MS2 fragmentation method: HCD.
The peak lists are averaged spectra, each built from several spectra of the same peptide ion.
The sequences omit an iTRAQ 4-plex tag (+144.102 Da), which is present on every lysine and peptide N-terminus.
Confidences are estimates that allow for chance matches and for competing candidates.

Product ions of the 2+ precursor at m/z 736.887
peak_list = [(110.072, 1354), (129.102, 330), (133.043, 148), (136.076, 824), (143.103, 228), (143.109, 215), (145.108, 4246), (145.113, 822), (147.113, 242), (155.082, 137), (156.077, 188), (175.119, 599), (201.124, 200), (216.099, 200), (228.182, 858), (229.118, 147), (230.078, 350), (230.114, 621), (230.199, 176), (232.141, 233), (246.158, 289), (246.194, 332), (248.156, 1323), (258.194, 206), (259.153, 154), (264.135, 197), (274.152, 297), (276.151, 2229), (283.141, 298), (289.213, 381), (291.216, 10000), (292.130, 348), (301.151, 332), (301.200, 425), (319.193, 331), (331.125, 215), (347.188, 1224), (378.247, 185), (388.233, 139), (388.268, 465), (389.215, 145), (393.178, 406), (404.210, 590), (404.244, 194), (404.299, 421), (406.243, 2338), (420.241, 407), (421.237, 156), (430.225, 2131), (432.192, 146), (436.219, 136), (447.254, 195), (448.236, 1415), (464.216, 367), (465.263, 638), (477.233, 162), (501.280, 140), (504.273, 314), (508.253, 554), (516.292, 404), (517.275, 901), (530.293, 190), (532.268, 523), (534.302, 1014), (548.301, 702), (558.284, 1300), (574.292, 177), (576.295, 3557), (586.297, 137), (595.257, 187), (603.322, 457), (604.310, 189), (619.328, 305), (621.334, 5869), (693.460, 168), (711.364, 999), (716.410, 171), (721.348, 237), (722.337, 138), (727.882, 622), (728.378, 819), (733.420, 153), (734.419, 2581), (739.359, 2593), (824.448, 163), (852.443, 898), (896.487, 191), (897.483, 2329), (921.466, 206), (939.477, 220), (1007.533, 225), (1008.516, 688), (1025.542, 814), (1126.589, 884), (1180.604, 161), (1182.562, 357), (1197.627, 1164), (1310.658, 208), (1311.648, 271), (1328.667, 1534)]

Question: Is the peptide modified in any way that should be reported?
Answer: No modifications to list.

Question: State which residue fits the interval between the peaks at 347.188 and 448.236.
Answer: Gap of 101.048 observed, consistent with residue mass 101.048 for threonine (T).

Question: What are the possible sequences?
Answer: {"MATQYISQDK": "near certain"}

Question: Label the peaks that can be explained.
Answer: 136.076: Y immonium | 145.108: whole tag | 201.124: int IS | 216.099: int SQ | 230.114: int TQ | 248.156: a1 | 264.135: int QY-CO | 276.151: b1 | 283.141: int ATQ-H2O | 291.216: y1 | 292.130: int QY | 301.151: int ATQ | 319.193: a2 | 331.125: int SQD | 347.188: b2 | 388.233: y2-H2O | 389.215: y2-NH3 | 393.178: int TQY | 406.243: y2 | 420.241: a3 | 421.237: a3 iso1 | 430.225: b3-H2O | 448.236: b3 | 464.216: int ATQY | 504.273: y7-H2O²⁺ | 516.292: y3-H2O | 517.275: y3-NH3 | 534.302: y3 | 548.301: a4 | 558.284: b4-H2O | 576.295: b4 | 603.322: y4-H2O | 604.310: y4-NH3 | 621.334: y4 | 711.364: a5 | 716.410: y5-H2O | 721.348: b5-H2O | 722.337: b5-NH3 | 727.882: parent-H2O²⁺ | 728.378: parent-NH3²⁺ | 734.419: y5 | 739.359: b5 | 824.448: a6 | 852.443: b6 | 897.483: y6 | 921.466: b7-H2O | 939.477: b7 | 1007.533: y7-H2O | 1008.516: y7-NH3 | 1025.542: y7 | 1126.589: y8 | 1180.604: y9-NH3 | 1182.562: b9 | 1197.627: y9

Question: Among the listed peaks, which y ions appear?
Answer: y1, y2, y3, y4, y5, y6, y7, y8 and y9.